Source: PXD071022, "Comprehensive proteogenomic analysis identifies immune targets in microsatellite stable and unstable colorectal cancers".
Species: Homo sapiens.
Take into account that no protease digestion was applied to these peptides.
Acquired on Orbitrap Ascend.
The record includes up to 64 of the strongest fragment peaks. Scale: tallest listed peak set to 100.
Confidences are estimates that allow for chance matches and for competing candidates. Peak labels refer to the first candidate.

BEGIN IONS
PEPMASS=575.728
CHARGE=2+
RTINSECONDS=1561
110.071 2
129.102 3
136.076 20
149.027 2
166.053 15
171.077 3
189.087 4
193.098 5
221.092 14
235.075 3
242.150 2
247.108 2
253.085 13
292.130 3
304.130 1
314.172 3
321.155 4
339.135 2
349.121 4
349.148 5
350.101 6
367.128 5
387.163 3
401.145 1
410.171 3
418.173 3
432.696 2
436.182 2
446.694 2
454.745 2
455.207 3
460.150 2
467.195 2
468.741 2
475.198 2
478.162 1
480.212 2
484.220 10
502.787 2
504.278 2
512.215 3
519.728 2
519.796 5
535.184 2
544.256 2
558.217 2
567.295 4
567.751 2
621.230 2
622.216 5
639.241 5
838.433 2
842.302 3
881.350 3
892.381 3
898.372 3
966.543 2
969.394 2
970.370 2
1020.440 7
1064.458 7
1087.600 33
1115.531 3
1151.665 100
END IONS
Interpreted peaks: 136.076 immonium Y, 166.053 y1+, 189.087 y2-CH4SO+, 193.098 a2+, 221.092 b2+, 235.075 y2-H2O+, 253.085 y2+, 292.130 b3+, 321.155 a4+, 349.121 y3-H2O+, 349.148 b4+, 350.101 y3-NH3+, 367.128 y3+, 387.163 int. SGQN, 436.182 int. YSGQ, 478.162 y4-NH3+, 484.220 a5+, 512.215 b5+, 535.184 y5-NH3+, 621.230 y6-H2O+, 622.216 y6-NH3+, 639.241 y6+, 842.302 y8-NH3+, 881.350 b9-NH3+, 898.372 b9+
Assignment: YGAGYSGQNSM[Oxidation]
Conf.: 99%
Other candidates: none in contention
Chemical formula: C47H67N13O19S
Matched intensity: 39%
Bond coverage: 7 of 10
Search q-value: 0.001
Source protein: Heterogeneous nuclear ribonucleoprotein F (HNRNPF, P52597)
Residues: 401-411
Organism: Homo sapiens
Measured neutral mass: 1149.441 Da
Residues whose order the peaks leave open: Y1-G2, S6-Q8